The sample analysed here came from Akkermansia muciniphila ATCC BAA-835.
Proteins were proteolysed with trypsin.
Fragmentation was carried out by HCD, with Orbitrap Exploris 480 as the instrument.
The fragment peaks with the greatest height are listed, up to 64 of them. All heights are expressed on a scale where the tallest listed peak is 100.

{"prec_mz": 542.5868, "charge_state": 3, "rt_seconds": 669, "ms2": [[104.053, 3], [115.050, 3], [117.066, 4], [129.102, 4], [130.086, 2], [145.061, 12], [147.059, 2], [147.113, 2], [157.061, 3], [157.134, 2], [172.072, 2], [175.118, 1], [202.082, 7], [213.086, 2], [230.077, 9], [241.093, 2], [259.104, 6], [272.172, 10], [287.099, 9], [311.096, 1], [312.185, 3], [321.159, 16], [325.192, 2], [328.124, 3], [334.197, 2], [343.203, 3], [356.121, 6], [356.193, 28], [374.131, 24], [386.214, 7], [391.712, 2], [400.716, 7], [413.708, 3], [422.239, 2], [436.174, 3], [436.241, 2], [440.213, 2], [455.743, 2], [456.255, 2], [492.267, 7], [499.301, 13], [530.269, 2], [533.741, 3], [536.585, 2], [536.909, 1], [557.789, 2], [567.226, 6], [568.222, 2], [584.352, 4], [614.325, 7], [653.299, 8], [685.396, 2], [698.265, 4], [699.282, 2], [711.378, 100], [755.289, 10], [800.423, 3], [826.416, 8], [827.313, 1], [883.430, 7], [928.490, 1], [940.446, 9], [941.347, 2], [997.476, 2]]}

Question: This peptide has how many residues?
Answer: 14 residues.

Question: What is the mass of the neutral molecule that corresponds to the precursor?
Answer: That works out to 1624.739 Da: (m/z − 1.00728) × 3.

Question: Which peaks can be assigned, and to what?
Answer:
147.113 y1 +K
321.159 y2 +C[Propionamide]
567.226 y4 +MD
698.265 y5 +M
755.289 y6 +G
941.347 y8 +DA
456.255 b4
584.352 b5 +K
685.396 b6 +T
343.203 b6++
800.423 b7 +D
400.716 b7++
928.490 b9 +AG
530.269 b10++ +M
653.299 b12++ +MD
129.102 y1-H2O
130.086 y1-NH3
334.197 b6-H2O++
391.712 b7-H2O++
455.743 b9-H2O++
157.134 a2
536.585 precursor-H2O+++
536.909 precursor-NH3+++
104.053 Imm-M

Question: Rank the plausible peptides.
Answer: ALRDKTDAGMMDC[Propionamide]K
P(correct): 90%

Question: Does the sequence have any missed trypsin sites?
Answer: After R3 and K5; 2 in total.

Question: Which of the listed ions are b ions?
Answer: b4, b5, b6, b7, b9, b10 and b12.